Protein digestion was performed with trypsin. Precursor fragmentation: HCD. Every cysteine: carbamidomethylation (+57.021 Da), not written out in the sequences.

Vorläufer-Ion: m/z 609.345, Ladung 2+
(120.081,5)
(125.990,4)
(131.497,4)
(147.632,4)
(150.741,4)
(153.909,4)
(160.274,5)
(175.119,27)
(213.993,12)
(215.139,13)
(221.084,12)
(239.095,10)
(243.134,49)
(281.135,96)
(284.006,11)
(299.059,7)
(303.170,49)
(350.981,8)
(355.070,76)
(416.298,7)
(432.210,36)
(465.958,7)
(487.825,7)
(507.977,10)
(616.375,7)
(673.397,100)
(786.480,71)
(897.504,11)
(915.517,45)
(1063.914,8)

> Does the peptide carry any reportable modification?
Yes, report acetylation on the N-terminus.

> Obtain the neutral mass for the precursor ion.
The m/z less the proton mass (1.00728), all multiplied by 2, is 1216.675 Da.

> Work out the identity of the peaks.
m/z 673.397: y(6)
m/z 786.480: y(7)
m/z 243.134: internal IE
m/z 303.170: b(2)
m/z 915.517: y(8)
m/z 432.210: b(3)
m/z 175.119: y(1)
m/z 215.139: internal IE-CO
m/z 897.504: y(8)-H2O
m/z 616.375: y(5)
m/z 416.298: y(3)
m/z 120.081: Imm-F

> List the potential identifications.
(+42.01)-FIELGAEIKR (99%)

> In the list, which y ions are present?
y1, y3, y5, y6, y7 and y8.

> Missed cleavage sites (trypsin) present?
The sequence shows 1: after K9.

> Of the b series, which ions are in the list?
b2 and b3.

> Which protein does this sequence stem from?
RNA polymerase II elongation factor ELL3 (ELL3, Q9HB65), residues 328 to 337.